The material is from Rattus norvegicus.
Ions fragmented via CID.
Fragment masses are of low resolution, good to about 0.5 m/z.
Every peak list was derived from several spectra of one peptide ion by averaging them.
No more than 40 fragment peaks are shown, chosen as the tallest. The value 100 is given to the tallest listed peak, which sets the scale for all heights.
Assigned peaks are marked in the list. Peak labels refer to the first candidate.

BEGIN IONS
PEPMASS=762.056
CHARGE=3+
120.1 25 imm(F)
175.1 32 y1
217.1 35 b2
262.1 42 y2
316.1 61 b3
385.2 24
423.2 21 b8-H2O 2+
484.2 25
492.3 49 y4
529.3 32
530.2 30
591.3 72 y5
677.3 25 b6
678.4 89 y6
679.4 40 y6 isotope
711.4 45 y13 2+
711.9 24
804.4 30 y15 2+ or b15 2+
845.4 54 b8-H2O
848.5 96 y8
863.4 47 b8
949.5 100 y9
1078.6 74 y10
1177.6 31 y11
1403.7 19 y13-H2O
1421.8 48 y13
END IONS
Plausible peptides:
* SEVVDFSVPFVETGISVMVSR, probability 99%
PTMs: none
Monoisotopic mass: 2283.1457 Da
From protein: Glutamate receptor ionotropic, NMDA 2A (Grin2a, Q00959)
Taxon: Rattus norvegicus